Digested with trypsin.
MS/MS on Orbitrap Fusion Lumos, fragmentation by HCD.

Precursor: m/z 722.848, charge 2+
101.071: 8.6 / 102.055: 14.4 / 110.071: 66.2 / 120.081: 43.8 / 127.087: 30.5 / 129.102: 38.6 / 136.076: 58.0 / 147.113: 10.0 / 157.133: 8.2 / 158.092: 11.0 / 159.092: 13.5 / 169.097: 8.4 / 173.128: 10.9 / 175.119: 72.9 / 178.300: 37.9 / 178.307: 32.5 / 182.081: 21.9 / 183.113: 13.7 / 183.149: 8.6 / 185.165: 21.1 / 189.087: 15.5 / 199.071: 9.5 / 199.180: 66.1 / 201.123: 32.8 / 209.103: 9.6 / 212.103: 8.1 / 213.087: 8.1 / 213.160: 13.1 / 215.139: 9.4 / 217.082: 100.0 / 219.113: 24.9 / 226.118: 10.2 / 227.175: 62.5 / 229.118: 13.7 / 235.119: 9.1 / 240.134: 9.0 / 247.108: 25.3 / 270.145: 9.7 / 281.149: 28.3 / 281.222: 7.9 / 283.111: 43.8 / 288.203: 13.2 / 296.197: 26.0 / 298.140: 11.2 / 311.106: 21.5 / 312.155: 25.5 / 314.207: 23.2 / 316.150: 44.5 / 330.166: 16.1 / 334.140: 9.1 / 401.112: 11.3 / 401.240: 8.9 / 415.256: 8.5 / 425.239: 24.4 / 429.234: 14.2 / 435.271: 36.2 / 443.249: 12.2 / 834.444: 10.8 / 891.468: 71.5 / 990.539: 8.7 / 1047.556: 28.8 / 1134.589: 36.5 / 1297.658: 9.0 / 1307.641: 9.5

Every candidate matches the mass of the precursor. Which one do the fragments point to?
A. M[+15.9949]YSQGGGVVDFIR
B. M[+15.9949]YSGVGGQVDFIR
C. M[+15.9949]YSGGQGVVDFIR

The answer is B.

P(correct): 99%
Peak identities: y1 = 175.119 | y2 = 288.203 | y3 = 435.271 | y7 = 834.444 | y8 = 891.468 | y9 = 990.539 | y10 = 1047.556 | y11 = 1134.589 | y12 = 1297.658 | b2 = 311.106 | y1-NH3 = 158.092 | b2-CH4SO = 247.108 | b3-CH4SO = 334.140 | a2 = 283.111 | imm Q = 101.071 | imm F = 120.081 | imm Y = 136.076